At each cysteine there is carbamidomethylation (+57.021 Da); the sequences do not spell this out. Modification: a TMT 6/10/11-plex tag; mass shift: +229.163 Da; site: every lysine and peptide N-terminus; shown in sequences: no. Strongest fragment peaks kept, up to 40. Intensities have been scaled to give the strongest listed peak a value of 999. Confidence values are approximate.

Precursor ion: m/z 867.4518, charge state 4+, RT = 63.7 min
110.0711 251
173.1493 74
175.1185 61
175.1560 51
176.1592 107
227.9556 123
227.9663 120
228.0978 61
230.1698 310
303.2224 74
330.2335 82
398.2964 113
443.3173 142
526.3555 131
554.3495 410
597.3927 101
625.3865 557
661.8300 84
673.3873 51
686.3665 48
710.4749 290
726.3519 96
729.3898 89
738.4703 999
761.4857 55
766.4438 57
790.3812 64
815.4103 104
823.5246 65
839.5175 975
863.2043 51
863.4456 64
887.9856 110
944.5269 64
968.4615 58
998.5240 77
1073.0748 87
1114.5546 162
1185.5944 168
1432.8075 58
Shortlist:
1) QAEQELADAHEQLNEVSAQNASISAAKR, probability 90%
PTMs: only the fixed ones; Molecular formula: C139[13C]8H242N42[15N]2O52; Mass error: -2.1 ppm; Explained intensity: 30%
Peak labels:
* 230.17 = tag ion
* 110.07 = immonium H
* 1185.59 = b9
* 1114.55 = b8
* 887.99 = y15²⁺
* 815.41 = b5
* 726.35 = b11²⁺
* 1073.07 = y18²⁺
* 661.83 = b10²⁺
* 330.23 = a1
* 790.38 = b12²⁺
* 944.53 = y16²⁺
* 175.12 = y1
* 1432.81 = y12
* 968.46 = b15²⁺
* 766.44 = y13²⁺
* 761.49 = y5
* 673.39 = y11²⁺
* 863.20 = precursor-NH3⁴⁺
* 686.37 = b4

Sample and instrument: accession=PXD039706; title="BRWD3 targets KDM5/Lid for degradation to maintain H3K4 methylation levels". The sample derives from Drosophila melanogaster. Sample conditions: material: embryos; time: 18-24 h after egg laying; extract: anti-HA immunoprecipitation; mixed conditions: BRWD3-HA IP and Oregon-R control IP, 3 replicates each. Proteins were proteolysed with trypsin. Note that the data were acquired on Orbitrap Fusion with HCD fragmentation.